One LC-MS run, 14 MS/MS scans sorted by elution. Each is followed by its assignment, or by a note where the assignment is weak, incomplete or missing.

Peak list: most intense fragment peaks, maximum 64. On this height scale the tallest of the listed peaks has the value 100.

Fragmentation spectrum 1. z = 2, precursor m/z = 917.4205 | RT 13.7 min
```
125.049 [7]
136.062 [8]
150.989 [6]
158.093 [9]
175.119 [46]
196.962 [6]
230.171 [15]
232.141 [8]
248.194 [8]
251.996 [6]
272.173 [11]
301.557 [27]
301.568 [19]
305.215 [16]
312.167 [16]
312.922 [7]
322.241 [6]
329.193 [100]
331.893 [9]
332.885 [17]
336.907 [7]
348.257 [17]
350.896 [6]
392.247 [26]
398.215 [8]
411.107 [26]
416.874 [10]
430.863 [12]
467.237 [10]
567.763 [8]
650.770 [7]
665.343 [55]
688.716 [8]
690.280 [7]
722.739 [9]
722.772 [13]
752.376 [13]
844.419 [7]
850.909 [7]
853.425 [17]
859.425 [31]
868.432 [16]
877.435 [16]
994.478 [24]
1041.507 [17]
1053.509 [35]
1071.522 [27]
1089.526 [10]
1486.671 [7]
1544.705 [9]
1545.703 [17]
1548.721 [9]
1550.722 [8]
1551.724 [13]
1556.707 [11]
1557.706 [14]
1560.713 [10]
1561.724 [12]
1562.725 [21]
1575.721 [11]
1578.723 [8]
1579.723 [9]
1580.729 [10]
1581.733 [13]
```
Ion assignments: 175.119 y_1+, 232.141 y_2+, 329.193 y_3+, 392.247 b_1+, 665.343 b_4+, 752.376 b_5+, 994.478 b_7+, 158.093 y_1-NH3+, 312.167 y_3-NH3+, 398.215 y_4-H3PO4+, 1071.522 y_11-H3PO4+, 868.432 p-H3PO4++, 305.215 cleaved tag
Ranking:
- [+304.2071]-STGDSQNLGSSS[+79.9663]PGR 95%

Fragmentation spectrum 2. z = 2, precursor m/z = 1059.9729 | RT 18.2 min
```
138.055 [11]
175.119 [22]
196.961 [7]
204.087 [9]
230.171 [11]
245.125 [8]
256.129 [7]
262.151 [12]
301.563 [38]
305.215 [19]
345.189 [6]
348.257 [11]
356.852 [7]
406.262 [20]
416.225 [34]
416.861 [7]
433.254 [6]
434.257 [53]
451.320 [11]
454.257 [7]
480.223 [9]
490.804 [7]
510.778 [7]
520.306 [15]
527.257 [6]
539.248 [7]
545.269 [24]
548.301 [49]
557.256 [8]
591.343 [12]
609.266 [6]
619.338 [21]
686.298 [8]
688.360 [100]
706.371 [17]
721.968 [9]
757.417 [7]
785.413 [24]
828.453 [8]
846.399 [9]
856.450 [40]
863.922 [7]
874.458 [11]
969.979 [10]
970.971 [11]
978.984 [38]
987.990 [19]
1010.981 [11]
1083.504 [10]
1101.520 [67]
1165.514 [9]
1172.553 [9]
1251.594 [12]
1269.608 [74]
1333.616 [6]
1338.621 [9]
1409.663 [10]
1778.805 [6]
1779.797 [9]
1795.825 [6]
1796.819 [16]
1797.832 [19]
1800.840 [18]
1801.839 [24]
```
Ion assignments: 175.119 y_1+, 262.151 y_2+, 480.223 y_4+, 609.266 y_5+, 1165.514 y_11+, 1333.616 y_13+, 434.257 b_1+, 548.301 b_2+, 619.338 b_3+, 245.125 y_2-NH3+, 345.189 y_3-CH4SO+, 416.225 y_4-CH4SO+, 545.269 y_5-CH4SO+, 846.399 y_8-CH4SO+, 1101.520 y_11-CH4SO+, 1172.553 y_12-CH4SO+, 1269.608 y_13-CH4SO+, 688.360 b_4-H3PO4+, 785.413 b_5-H3PO4+, 856.450 b_6-H3PO4+, 406.262 a_1+, 520.306 a_2+, 591.343 a_3+, 1010.981 p-H3PO4++, 256.129 int PGT, 557.256 int PGTTAE, 305.215 cleaved tag
Ranking:
- [+304.2071]-ENAS[+79.9663]PAPGTTAEEAM[+15.9949]SR 55%
- [+304.2071]-ENASPAPGT[+79.9663]TAEEAM[+15.9949]SR 25%
- [+304.2071]-ENASPAPGTT[+79.9663]AEEAM[+15.9949]SR 20%
Positional isomers that this scan does not fully resolve.

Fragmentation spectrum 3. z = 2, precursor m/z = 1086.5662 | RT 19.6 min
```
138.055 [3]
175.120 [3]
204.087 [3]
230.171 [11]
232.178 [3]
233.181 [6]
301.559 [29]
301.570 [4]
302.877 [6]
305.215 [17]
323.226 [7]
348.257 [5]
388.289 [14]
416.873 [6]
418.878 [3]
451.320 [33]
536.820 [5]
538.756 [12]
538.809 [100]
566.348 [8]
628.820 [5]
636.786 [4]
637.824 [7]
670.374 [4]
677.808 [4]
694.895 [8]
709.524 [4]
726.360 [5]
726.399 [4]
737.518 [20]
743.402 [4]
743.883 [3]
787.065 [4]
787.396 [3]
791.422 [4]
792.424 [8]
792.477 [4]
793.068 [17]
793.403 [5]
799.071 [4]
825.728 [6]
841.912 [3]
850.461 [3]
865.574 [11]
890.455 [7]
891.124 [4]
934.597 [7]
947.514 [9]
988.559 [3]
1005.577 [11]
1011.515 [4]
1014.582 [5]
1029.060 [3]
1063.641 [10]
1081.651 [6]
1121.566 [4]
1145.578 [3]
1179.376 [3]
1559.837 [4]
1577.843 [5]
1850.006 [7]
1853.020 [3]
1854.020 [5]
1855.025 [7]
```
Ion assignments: 451.320 y_1+, 566.348 y_2+, 1011.515 y_6+, 737.518 b_1+, 865.574 b_2+, 850.461 y_5-CH4SO+, 947.514 y_6-CH4SO+, 934.597 b_3-H3PO4+, 1063.641 b_4-H3PO4+, 709.524 a_1+, 305.215 cleaved tag
Ranking:
- [+304.2071]-K[+304.2071]QS[+79.9663]EPNSM[+15.9949]DK[+304.2071] 80%
- [+304.2071]-K[+304.2071]QSEPNS[+79.9663]M[+15.9949]DK[+304.2071] 20%
Positional isomers that this scan does not fully resolve.

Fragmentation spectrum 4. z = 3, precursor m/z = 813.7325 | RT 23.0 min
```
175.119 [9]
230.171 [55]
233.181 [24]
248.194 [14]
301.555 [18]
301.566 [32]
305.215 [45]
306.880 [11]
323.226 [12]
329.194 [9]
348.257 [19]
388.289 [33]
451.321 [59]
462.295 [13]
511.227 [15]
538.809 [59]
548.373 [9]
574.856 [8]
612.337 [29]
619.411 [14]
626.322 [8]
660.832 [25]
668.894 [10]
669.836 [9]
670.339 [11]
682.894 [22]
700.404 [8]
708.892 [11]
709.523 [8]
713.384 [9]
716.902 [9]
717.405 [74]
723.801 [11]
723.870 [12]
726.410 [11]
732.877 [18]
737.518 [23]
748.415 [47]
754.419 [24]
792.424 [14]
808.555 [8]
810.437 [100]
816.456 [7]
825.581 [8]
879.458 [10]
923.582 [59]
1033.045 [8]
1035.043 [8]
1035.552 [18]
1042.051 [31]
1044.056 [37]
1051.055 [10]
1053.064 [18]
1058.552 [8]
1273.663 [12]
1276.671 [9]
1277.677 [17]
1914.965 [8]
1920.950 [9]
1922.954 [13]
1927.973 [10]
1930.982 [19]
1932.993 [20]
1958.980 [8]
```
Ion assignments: 451.321 y_1+, 612.337 y_2+, 713.384 y_3+, 810.437 y_4+, 737.518 b_1+, 808.555 b_2+, 923.582 b_3+, 462.295 b_3++, 792.424 y_4-H2O+, 879.458 y_5-H3PO4+, 626.322 y_8-H3PO4++, 574.856 b_5-H3PO4++, 682.894 b_7-H3PO4++, 709.523 a_1+, 305.215 cleaved tag
Ranking:
- [+304.2071]-K[+304.2071]ADS[+79.9663]RSES[+79.9663]PTC[+58.0055]K[+304.2071] 85%
- anything else 15%

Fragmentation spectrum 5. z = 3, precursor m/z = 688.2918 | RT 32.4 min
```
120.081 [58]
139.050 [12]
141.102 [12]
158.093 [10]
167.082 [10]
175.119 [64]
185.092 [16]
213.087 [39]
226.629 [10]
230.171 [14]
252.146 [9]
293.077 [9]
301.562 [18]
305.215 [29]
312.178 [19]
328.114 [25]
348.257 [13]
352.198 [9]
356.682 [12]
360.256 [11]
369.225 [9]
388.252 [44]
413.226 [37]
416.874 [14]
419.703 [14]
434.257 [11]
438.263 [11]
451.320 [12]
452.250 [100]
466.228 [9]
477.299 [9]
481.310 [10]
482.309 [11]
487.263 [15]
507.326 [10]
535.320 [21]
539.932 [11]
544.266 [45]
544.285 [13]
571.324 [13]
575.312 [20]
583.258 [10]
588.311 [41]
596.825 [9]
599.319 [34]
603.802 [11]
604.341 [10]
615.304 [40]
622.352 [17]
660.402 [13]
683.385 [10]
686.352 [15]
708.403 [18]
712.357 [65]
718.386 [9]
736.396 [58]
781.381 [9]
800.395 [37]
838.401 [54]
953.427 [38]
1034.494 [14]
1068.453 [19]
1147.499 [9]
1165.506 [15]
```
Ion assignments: no assignments
Ranking: not identified

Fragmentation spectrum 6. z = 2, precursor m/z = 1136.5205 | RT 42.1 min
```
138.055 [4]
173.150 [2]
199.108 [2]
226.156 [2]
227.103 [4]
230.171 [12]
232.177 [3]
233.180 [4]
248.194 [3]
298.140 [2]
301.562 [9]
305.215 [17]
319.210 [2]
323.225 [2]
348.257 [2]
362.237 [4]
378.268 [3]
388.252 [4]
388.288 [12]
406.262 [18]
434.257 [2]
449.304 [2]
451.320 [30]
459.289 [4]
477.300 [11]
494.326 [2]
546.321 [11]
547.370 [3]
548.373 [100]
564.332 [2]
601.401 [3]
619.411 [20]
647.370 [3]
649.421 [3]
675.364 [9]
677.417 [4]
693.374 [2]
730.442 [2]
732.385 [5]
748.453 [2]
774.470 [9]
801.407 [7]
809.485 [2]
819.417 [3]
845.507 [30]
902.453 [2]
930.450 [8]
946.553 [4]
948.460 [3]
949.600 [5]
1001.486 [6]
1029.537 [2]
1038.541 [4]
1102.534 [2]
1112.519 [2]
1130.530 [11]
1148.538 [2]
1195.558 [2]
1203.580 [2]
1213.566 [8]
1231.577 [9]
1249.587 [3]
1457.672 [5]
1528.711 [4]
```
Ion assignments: 451.320 y_1+, 548.373 y_2+, 619.411 y_3+, 748.453 y_4+, 845.507 y_5+, 406.262 b_1+, 477.300 b_2+, 564.332 b_3+, 693.374 b_4+, 601.401 y_3-H2O+, 730.442 y_4-H2O+, 459.289 b_2-H2O+, 546.321 b_3-H2O+, 675.364 b_4-H2O+, 732.385 b_5-H2O+, 819.417 b_6-H3PO4+, 948.460 b_7-H3PO4+, 1148.538 b_9-H3PO4+, 378.268 a_1+, 449.304 a_2+, 199.108 int PE-CO, 227.103 int PE, 298.140 int PEA, 305.215 cleaved tag
Ranking:
- [+304.2071]-TASEGS[+79.9663]EAET[+79.9663]PEAPK[+304.2071] 85%
- [+304.2071]-TAS[+79.9663]EGSEAET[+79.9663]PEAPK[+304.2071] 10%
Positional isomers that this scan does not fully resolve.

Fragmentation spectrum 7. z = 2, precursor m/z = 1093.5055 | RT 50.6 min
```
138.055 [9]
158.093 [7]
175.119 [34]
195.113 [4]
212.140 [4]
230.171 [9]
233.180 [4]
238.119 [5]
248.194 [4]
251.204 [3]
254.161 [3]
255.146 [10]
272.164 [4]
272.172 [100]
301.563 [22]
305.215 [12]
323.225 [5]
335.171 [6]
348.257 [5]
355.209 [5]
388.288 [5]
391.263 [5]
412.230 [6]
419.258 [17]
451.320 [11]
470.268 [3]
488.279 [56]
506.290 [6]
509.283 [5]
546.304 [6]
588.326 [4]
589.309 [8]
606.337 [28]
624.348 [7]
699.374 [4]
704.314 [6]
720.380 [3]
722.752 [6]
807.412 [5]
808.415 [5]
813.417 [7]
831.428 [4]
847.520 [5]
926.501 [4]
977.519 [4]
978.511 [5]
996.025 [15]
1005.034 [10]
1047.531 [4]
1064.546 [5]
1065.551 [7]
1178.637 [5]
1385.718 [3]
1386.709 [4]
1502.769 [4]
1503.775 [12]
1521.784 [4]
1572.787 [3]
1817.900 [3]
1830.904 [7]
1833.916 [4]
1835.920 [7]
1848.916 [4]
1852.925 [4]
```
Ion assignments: 175.119 y_1+, 272.172 y_2+, 704.314 y_6+, 419.258 b_1+, 158.093 y_1-NH3+, 254.161 y_2-H2O+, 255.146 y_2-NH3+, 355.209 y_3-H3PO4+, 412.230 y_4-H3PO4+, 509.283 y_5-H3PO4+, 606.337 y_6-H3PO4+, 720.380 y_7-H3PO4+, 807.412 y_8-H3PO4+, 977.519 y_10-H3PO4+, 1064.546 y_11-H3PO4+, 589.309 y_12-H3PO4++, 1502.769 y_15-H3PO4+, 488.279 b_2-H3PO4+, 699.374 b_4-H3PO4+, 813.417 b_5-H3PO4+, 926.501 b_6-H3PO4+, 391.263 a_1+, 195.113 int PP, 305.215 cleaved tag, 808.415 y_8-H3PO4+ 13C
Ranking:
- [+304.2071]-NS[+79.9663]PNNISGISNPPGT[+79.9663]PR 99%

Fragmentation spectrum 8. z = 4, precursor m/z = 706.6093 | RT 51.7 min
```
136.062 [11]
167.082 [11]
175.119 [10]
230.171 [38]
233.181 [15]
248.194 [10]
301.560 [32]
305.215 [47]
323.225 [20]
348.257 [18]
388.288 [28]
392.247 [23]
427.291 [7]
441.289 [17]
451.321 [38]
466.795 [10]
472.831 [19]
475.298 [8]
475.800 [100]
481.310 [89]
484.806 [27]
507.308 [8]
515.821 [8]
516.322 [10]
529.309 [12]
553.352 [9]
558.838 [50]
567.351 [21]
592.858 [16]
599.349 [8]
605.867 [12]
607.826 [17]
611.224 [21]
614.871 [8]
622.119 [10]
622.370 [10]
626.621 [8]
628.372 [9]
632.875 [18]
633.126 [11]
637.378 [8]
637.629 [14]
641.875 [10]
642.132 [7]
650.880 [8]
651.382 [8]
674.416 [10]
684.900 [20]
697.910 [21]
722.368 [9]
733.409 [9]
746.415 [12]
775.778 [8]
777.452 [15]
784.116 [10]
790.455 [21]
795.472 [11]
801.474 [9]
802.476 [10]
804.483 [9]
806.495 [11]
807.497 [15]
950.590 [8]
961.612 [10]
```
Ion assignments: no assignments
Ranking: no confident match

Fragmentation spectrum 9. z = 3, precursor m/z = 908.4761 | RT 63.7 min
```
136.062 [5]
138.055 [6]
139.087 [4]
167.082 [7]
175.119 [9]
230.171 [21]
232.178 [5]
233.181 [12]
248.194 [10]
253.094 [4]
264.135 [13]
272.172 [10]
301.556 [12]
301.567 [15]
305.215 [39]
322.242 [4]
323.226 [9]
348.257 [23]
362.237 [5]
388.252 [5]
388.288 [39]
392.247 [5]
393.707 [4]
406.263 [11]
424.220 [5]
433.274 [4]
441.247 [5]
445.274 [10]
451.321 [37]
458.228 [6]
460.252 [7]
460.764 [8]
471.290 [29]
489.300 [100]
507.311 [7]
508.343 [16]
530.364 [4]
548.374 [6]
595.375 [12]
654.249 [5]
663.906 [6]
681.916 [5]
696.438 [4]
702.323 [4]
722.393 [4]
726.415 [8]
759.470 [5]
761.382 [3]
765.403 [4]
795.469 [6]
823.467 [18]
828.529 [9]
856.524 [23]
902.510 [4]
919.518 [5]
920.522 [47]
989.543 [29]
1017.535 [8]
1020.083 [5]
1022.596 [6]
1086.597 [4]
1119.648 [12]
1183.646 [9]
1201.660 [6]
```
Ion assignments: 451.321 y_1+, 508.343 y_2+, 595.375 y_3+, 726.415 y_4+, 823.467 y_5+, 920.522 y_6+, 460.764 y_6++, 406.263 b_1+, 902.510 y_6-H2O+, 989.543 y_7-H3PO4+, 1086.597 y_8-H3PO4+, 1183.646 y_9-H3PO4+, 1020.083 y_14-H3PO4++, 489.300 b_2-H3PO4+, 424.220 int PPTQ, 759.470 int PTQK[+304.2071], 856.524 int PPTQK[+304.2071], 305.215 cleaved tag
Ranking:
- [+304.2071]-TT[+79.9663]PPTQK[+304.2071]PPS[+79.9663]PPMSGK[+304.2071] 55%
- [+304.2071]-TTPPT[+79.9663]QK[+304.2071]PPS[+79.9663]PPMSGK[+304.2071] 35%
- [+304.2071]-TT[+79.9663]PPT[+79.9663]QK[+304.2071]PPSPPMSGK[+304.2071] 5%
Positional isomers that this scan does not fully resolve.

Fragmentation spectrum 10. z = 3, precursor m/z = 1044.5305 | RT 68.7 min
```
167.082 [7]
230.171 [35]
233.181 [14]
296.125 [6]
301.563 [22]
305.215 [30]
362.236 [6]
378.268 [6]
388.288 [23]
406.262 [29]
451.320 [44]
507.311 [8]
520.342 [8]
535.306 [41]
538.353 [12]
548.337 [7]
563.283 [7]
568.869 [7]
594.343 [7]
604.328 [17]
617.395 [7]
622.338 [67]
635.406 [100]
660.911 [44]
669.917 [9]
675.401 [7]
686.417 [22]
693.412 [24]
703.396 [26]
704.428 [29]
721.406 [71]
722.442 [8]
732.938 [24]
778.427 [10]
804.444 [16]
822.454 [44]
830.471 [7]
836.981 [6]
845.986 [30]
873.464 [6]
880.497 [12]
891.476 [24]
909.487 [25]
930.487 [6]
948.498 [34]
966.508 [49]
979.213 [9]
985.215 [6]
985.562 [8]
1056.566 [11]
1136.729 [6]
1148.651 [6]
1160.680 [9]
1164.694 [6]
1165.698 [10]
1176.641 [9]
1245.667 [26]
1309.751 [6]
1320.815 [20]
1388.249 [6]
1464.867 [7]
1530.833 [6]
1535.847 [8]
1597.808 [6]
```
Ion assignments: 451.320 y_1+, 538.353 y_2+, 635.406 y_3+, 406.262 b_1+, 535.306 b_2+, 622.338 b_3+, 721.406 b_4+, 822.454 b_5+, 909.487 b_6+, 966.508 b_7+, 1176.641 b_9+, 520.342 y_2-H2O+, 617.395 y_3-H2O+, 704.428 y_4-H3PO4+, 1136.729 y_5-H3PO4+, 568.869 y_5-H3PO4++, 1320.815 y_7-H3PO4+, 660.911 y_7-H3PO4++, 1464.867 y_9-H3PO4+, 732.938 y_9-H3PO4++, 845.986 y_11-H3PO4++, 604.328 b_3-H2O+, 703.396 b_4-H2O+, 804.444 b_5-H2O+, 891.476 b_6-H2O+, 948.498 b_7-H2O+, 1245.667 b_10-H3PO4+, 378.268 a_1+, 507.311 a_2+, 594.343 a_3+, 693.412 a_4+, 1148.651 a_9+, 305.215 cleaved tag
Ranking:
- [+304.2071]-TESVTSGPLS[+79.9663]PEGSPSK[+304.2071]S[+79.9663]PSK[+304.2071] 98%

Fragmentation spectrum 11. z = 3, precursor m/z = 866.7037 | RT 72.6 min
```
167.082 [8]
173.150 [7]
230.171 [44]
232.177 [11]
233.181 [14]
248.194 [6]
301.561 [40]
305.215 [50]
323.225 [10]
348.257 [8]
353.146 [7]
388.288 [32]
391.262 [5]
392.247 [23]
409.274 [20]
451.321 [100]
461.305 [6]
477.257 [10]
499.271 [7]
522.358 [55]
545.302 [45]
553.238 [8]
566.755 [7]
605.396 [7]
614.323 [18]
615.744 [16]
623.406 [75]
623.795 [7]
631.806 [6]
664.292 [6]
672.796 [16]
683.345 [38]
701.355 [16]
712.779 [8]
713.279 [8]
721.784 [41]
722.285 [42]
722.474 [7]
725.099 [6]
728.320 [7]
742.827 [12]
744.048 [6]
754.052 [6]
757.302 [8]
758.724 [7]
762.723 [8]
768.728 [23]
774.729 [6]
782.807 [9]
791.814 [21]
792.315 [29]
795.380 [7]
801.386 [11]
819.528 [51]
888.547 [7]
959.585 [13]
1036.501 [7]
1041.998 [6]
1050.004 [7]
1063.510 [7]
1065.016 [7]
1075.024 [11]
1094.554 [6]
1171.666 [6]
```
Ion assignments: no assignments
Ranking: unidentified

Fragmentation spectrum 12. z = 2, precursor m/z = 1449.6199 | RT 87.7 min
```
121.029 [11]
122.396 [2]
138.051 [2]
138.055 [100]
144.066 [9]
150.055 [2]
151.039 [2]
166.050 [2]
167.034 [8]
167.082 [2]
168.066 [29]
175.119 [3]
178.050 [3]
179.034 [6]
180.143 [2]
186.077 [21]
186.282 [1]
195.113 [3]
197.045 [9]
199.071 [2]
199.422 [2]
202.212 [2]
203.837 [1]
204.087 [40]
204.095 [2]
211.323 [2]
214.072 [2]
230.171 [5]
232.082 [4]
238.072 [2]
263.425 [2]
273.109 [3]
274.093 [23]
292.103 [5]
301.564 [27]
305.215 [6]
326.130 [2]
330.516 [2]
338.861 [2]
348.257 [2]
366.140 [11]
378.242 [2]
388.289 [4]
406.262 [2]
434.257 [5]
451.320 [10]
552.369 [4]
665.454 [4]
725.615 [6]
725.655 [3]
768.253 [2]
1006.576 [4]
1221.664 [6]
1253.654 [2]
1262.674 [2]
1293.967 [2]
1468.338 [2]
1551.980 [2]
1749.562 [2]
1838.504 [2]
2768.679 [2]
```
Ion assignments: no assignments
Ranking: not identified

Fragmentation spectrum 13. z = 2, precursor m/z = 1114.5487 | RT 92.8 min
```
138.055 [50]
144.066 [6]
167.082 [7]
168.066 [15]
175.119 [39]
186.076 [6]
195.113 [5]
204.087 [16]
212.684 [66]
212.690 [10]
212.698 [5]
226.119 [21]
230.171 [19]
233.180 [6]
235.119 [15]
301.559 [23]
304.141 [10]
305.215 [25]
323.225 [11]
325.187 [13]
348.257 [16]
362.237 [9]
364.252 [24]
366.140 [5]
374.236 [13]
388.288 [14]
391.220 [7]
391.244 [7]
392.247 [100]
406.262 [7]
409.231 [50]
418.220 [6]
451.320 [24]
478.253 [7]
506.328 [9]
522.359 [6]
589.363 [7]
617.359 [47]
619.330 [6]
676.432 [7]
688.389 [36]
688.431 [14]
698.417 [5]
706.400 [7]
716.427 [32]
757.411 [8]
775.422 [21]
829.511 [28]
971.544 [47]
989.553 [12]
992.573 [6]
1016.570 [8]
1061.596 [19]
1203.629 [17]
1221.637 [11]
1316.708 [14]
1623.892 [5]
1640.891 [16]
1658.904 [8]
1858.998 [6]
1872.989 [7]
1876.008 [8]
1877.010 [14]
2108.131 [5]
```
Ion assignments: 175.119 y_1+, 409.231 y_3+, 392.247 b_1+, 617.359 b_3+, 716.427 b_4+, 829.511 b_5+, 992.573 b_6+, 391.220 y_3-H2O+, 478.253 y_4-H3PO4+, 688.389 y_6-H3PO4+, 775.422 y_7-H3PO4+, 971.544 y_9-H3PO4+, 698.417 b_4-H2O+, 1061.596 b_7-H3PO4+, 364.252 a_1+, 589.363 a_3+, 688.431 a_4+, 226.119 int PQ, 235.119 int PH, 325.187 int PQV, 305.215 cleaved tag
Ranking:
- [+304.2071]-SPQVLYS[+79.9663]PVSPLS[+79.9663]PHR 95%

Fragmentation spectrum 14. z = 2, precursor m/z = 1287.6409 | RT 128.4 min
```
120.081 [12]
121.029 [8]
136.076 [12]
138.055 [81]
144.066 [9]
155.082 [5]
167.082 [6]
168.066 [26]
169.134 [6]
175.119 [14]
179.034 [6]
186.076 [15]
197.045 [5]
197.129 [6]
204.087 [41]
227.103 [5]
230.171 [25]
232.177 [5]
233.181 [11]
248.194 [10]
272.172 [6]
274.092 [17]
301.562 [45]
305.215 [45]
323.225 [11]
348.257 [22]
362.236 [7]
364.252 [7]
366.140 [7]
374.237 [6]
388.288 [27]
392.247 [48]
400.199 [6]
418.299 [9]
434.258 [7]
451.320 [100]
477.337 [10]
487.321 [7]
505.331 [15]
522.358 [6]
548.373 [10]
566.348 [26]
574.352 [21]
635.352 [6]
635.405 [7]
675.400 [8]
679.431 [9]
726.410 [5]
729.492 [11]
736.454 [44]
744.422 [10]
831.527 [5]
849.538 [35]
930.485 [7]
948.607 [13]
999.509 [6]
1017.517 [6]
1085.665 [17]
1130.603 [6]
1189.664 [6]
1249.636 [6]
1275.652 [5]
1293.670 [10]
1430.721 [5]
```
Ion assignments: 451.320 y_1+, 566.348 y_2+, 679.431 y_3+, 736.454 y_4+, 849.538 y_5+, 948.607 y_6+, 1085.665 y_7+, 392.247 b_1+, 505.331 b_2+, 831.527 y_5-H2O+, 487.321 b_2-H2O+, 574.352 b_3-H3PO4+, 675.400 b_4-H3PO4+, 364.252 a_1+, 477.337 a_2+, 400.199 int YHV, 136.076 immonium Y, 305.215 cleaved tag
Ranking:
- [+304.2071]-SLS[+79.9663]TS[+79.9663]GESLYHVLGLDK[+304.2071] 35%
- [+304.2071]-SLS[+79.9663]TSGESLY[+79.9663]HVLGLDK[+304.2071] 30%
- [+304.2071]-SLS[+79.9663]TSGES[+79.9663]LYHVLGLDK[+304.2071] 10%
- [+304.2071]-SLST[+79.9663]S[+79.9663]GESLYHVLGLDK[+304.2071] 5%
- anything else 20%
Positional isomers that this scan does not fully resolve.

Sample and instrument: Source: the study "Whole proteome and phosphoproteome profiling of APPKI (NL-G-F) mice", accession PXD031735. organism=Mus musculus. Brain proteome and phosphoproteome of APP knock-in (NL-G-F) mice were profiled with TMT labelling and compared with wild type controls to understand molecular changes in amyloid pathology. Recorded for this sample: material: brain. Proteolysis: trypsin. Instrument: Q Exactive HF; fragmentation: HCD.